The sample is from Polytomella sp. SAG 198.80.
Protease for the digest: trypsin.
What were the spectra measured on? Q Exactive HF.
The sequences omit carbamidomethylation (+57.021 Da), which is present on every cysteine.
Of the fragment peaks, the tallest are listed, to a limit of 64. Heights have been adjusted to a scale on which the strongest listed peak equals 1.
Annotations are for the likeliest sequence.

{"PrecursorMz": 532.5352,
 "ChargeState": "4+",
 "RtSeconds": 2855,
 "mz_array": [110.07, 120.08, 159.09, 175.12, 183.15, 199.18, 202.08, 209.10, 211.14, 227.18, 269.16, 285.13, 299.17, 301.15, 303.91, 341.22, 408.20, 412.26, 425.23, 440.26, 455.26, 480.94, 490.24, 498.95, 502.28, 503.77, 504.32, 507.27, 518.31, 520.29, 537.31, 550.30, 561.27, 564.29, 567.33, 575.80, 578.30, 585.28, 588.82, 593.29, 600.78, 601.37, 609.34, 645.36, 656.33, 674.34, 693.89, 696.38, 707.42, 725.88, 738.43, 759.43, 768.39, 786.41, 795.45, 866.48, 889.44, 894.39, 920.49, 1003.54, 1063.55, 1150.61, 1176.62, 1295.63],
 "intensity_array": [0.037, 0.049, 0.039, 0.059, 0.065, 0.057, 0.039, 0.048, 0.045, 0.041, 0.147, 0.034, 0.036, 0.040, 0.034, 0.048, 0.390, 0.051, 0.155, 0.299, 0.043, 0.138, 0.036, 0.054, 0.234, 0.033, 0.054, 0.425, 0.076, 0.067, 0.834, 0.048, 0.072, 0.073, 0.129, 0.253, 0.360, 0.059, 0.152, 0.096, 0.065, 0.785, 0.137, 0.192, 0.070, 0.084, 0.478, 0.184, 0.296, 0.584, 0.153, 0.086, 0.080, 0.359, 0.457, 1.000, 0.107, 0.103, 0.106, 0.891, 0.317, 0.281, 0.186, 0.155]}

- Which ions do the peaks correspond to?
  imm H (110.07), imm F (120.08), y1 (175.12), int. SN (202.08), b2 (209.10), int. FH (285.13), int. AQV (299.17), int. VSN (301.15), b4 (408.20), y8-17^2+ (425.23), b5-17 (490.24), y9^2+ (502.28), b5 (507.27), y5 (567.33), b6 (578.30), y6 (696.38), y13^2+ (725.88), y7 (795.45), y8 (866.48), y9 (1003.54), y10 (1150.61)

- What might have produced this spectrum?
  * HAAQVAVSNVFHAVEAALHR - firm

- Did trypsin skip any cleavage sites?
  No missed cleavages.

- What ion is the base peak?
  Peak at m/z 866.48, assigned y8: the last 8 residues (AVEAALHR), charge 1+.